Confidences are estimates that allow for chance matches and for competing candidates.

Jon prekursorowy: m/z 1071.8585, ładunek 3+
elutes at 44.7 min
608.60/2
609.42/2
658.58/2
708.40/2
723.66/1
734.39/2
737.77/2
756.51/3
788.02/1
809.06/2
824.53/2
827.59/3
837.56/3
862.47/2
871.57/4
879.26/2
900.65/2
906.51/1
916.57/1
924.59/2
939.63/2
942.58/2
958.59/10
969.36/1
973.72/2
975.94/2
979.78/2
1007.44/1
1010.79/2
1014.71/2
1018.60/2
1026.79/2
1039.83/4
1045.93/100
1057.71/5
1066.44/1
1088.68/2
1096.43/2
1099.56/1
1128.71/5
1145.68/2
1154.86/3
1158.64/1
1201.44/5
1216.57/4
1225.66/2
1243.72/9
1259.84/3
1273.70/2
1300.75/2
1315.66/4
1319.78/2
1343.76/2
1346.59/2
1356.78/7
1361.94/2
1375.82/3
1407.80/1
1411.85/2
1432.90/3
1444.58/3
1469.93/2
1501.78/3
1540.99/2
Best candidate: DAGHEVVTDYEVEGD[+57.0215]ALLDAVSDANALIVR
Probability: 0.65
Could also be: DAGHEVVTDYEVE[+57.0215]GDALLDAVSDANALIVR, 0.20
The site of the modification is ambiguous.
Annotated peaks, assuming the first: b6+ at 609.42 | b7+ at 708.40 | y7+ at 756.51 | b15++ at 837.56 | y8+ at 871.57 | b9+ at 924.59 | y9+ at 958.59 | y10+ at 1057.71 | y11+ at 1128.71 | b11+ at 1216.57 | y12+ at 1243.72 | b12+ at 1315.66 | y13+ at 1356.78 | b13+ at 1444.58 | b14+ at 1501.78

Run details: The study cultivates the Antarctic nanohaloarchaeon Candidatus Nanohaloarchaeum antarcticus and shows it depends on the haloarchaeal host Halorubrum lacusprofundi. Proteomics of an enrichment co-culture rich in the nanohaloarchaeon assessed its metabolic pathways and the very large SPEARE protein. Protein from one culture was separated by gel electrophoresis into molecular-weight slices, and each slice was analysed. Recorded for this sample: run type: fraction series; organism: Candidatus Nanohaloarchaeum antarcticus with Halorubrum lacusprofundi (enrichment co-culture); material: cells (whole cell protein extract); extract: SDS-PAGE gel slice, in-gel trypsin digest; fraction: gel slice 52-95 kDa. Enzyme used for proteolysis: trypsin. Mass spectrometer used: Orbitrap Fusion Lumos. Fragment m/z values are accurate only to about 0.5.